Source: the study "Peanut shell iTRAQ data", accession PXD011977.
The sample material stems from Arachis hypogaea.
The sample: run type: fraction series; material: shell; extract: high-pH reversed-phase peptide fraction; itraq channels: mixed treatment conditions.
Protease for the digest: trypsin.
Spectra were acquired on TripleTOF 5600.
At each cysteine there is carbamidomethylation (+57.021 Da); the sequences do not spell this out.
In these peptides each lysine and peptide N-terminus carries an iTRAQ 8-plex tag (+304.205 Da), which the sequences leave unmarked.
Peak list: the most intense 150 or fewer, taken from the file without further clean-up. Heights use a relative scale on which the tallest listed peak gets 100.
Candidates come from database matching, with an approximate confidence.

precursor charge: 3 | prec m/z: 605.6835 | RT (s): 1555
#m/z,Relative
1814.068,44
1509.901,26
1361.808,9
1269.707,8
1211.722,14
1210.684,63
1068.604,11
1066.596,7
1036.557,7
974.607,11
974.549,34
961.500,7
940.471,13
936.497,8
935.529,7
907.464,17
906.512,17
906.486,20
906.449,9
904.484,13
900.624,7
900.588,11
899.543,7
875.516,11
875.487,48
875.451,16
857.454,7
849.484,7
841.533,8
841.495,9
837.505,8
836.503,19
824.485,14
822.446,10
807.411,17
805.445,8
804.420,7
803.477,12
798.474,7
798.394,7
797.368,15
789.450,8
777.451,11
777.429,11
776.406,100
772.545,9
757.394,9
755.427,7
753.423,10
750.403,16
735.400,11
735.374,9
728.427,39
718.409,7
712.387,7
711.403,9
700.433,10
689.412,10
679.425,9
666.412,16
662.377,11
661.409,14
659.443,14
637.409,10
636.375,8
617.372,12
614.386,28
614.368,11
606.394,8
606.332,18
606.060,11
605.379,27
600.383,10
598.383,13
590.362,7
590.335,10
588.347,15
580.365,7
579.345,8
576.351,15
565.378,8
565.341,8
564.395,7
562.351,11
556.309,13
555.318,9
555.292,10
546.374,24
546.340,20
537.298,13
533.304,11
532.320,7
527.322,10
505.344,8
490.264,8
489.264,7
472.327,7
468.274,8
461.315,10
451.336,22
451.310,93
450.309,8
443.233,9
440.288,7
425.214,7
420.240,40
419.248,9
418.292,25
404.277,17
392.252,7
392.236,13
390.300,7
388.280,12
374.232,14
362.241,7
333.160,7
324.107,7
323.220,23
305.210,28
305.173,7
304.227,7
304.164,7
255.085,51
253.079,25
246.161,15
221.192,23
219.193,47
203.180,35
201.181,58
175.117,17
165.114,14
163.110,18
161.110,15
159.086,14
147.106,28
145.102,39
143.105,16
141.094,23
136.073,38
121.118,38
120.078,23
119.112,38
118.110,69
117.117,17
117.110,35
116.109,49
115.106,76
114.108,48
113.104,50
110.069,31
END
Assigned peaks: 451.310 y1 | 614.386 y2 | 728.427 y3 | 841.495 y4 | 420.240 b1 | 590.335 b3 | 776.406 b5 | 875.487 b6 | 974.549 b7 | 711.403 y3-NH3 | 824.485 y4-NH3 | 689.412 y10-H2O++ | 857.454 b6-H2O | 392.252 a1 | 562.351 a3 | 490.264 internal VINY | 113.104 tag reporter | 114.108 tag reporter | 115.106 tag reporter | 116.109 tag reporter | 117.110 tag reporter | 117.117 tag reporter | 118.110 tag reporter | 119.112 tag reporter | 121.118 tag reporter
Possible peptides:
  DLGADVVINYK: 99%
Monoisotopic mass: 1814.0399 Da